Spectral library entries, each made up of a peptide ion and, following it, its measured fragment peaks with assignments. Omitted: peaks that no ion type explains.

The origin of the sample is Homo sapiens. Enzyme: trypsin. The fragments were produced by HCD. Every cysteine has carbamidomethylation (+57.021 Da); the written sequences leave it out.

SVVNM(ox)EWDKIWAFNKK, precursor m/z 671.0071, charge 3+
120.0812   5 <immonium F>
129.1024   33 <y(1)-H2O>
130.0865   3 <y(1)-NH3>
147.1121   7 <y(1)>
159.0913   11 <immonium W>
159.1127   100 <a(2)>
187.1076   37 <b(2)>
214.1182   9 <int(VN)>
243.1443   5 <int(NK)>
244.1280   3 <int(DK)>
262.0869   8 <int(NM(ox))>
268.1660   3 <b(3)-H2O>
277.0831   2 <int(M(ox)E)>
389.2487   4 <y(3)>
391.1284   4 <int(NM(ox)E)>
536.3200   8 <y(4)>
607.3536   13 <y(5)>
793.4376   25 <y(6)>
806.4016   9 <y(12) 2+>
831.4207   4 <y(13)-CH4SO 2+>
854.9133   4 <y(13)-NH3 2+>
863.4225   18 <y(13) 2+>
906.5121   5 <y(7)>
912.9567   29 <y(14) 2+>
1034.6210   4 <y(8)>
Certainty: 98%